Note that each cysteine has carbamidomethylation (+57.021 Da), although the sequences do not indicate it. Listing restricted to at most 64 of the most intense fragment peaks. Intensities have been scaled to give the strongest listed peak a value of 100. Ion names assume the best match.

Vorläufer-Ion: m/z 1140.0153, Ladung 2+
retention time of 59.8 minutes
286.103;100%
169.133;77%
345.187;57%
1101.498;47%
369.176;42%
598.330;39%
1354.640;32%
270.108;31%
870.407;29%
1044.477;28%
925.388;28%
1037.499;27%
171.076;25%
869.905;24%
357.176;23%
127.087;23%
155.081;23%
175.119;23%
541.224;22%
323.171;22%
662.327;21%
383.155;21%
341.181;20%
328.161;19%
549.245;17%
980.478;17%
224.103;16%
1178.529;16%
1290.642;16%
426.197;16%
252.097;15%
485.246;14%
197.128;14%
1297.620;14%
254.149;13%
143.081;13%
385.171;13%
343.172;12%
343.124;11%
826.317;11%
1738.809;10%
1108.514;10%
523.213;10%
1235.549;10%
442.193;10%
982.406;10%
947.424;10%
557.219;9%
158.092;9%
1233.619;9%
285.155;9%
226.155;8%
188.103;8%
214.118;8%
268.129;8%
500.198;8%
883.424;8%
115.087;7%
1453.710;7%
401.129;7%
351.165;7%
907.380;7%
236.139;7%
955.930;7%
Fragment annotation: 175.119 y1; 345.187 y3; 549.245 y5; 662.327 y6; 947.424 y9; 1044.477 y10; 1101.498 y11; 1297.620 y13; 1354.640 y14; 1453.710 y15; 1738.809 y18; 869.905 y18²⁺; 955.930 y20²⁺; 270.108 b3; 369.176 b4; 426.197 b5; 541.224 b6; 826.317 b9; 925.388 b10; 982.406 b11; 1178.529 b13; 1235.549 b14; 158.092 y1-NH3; 328.161 y3-NH3; 485.246 y5-CH4SO; 598.330 y6-CH4SO; 883.424 y9-CH4SO; 980.478 y10-CH4SO; 1037.499 y11-CH4SO; 1233.619 y13-CH4SO; 1290.642 y14-CH4SO; 252.097 b3-H2O; 351.165 b4-H2O; 523.213 b6-H2O; 907.380 b10-H2O; 341.181 a4; 127.087 internal GP-CO; 143.081 internal P[Oxidation]G-CO; 155.081 internal GP; 169.133 internal PV-CO; 171.076 internal P[Oxidation]G; 197.128 internal PV; 254.149 internal GPV; 268.129 internal GPP[Oxidation]; 286.103 internal GDP[Oxidation]; 343.124 internal GDP[Oxidation]G; 383.155 internal PP[Oxidation]GD; 385.171 internal VGDP[Oxidation]; 401.129 internal DP[Oxidation]GD; 442.193 internal P[Oxidation]GDVG; 870.407 y18²⁺ M+1
Potential peptides:
  DGPVGDP[Oxidation]GDVGPVGPP[Oxidation]GDIGM[Oxidation]P[Oxidation]GR (confidence 0.70)
Observed mass: 2278.016 Da

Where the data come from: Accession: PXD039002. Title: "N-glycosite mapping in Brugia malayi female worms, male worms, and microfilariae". The sample derives from Brugia malayi. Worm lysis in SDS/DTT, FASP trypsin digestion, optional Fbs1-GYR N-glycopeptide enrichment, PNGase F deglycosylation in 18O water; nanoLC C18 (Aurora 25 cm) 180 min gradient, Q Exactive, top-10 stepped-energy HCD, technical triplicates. Recorded for this sample: material: microfilariae; time: microfilariae; treatment: PNGase F deglycosylation in 18O water; extract: total tryptic peptides (no enrichment). Enzymatic digestion was performed using trypsin. The peptide ions were fragmented by HCD; the mass spectrometer was Q Exactive.